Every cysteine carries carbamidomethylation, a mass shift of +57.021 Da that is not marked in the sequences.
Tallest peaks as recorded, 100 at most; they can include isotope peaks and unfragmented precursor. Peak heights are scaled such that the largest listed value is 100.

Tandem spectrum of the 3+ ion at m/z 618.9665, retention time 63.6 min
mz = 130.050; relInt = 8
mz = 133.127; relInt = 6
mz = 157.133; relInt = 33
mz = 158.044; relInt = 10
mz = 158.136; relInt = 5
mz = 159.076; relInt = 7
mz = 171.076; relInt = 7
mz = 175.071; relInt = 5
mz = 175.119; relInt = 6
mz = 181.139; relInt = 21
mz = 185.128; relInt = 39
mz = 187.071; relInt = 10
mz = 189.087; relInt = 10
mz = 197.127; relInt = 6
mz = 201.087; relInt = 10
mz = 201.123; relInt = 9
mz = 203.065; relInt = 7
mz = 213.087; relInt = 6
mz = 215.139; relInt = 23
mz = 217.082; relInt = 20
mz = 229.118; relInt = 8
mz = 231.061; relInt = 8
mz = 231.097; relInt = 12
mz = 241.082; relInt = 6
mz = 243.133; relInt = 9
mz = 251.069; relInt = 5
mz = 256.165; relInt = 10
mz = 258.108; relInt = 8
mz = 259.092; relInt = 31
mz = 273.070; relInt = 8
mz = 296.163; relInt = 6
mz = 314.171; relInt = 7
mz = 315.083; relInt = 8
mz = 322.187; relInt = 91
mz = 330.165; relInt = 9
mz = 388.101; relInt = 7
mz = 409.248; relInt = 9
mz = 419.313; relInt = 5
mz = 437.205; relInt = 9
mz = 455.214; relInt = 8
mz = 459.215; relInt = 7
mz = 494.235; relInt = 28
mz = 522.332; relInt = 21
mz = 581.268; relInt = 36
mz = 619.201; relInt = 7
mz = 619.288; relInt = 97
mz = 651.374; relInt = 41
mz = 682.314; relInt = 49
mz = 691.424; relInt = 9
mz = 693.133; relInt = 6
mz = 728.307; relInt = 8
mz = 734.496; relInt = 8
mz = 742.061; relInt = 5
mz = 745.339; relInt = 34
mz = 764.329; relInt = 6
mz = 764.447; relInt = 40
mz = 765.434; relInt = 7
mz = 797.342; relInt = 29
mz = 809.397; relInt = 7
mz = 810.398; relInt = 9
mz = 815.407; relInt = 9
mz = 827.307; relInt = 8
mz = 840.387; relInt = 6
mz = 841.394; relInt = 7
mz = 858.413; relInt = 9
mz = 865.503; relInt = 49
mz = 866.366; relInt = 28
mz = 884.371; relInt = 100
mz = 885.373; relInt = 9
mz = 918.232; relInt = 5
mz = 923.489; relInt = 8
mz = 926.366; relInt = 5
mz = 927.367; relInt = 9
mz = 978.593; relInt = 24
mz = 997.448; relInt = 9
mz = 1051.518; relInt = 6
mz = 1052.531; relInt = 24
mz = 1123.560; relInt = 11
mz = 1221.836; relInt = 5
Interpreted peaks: 175.071 -> internal SD-CO, 175.119 -> y1, 189.087 -> a2, 201.123 -> internal IS, 203.065 -> internal SD, 215.139 -> internal LE-CO, 217.082 -> b2, 229.118 -> internal DL, 243.133 -> internal LE, 322.187 -> y2, 330.165 -> b3, 459.215 -> b4, 494.235 -> y4, 581.268 -> y5, 682.314 -> y6, 728.307 -> b6-NH3, 745.339 -> b6, 797.342 -> y7, 841.394 -> b7-NH3, 858.413 -> b7, 866.366 -> y8-H2O, 884.371 -> y8, 885.373 -> y8+i, 997.448 -> y9
Proposed peptide: TDLEK[Carbamyl]DIISDTSGDFR 0.50; or [Carbamyl]-TDLEKDIISDTSGDFR 0.40
The site of the modification is ambiguous.
Precursor neutral mass: 1853.878 Da

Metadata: The sample originates from Homo sapiens. Lysis, acetone precipitation, two-step trypsin digestion; some samples high-pH fractionated; nano-LC (100 cm column, 3 h gradient) on Orbitrap, data-dependent HCD; MaxQuant SILAC (13C6 Arg/Lys) quantification. Recorded for this sample: strain: HCA2-hTert; material: primary fibroblasts; genotype: wild type; treatment: heavy SILAC labeling (13C6 Arg, 13C6 Lys); time: 4 days of labeling; medium: SILAC MEM with 15% dialyzed FBS; setting: confluent quiescent culture; fraction: 2. enzyme=trypsin. Fragmentation mode: HCD.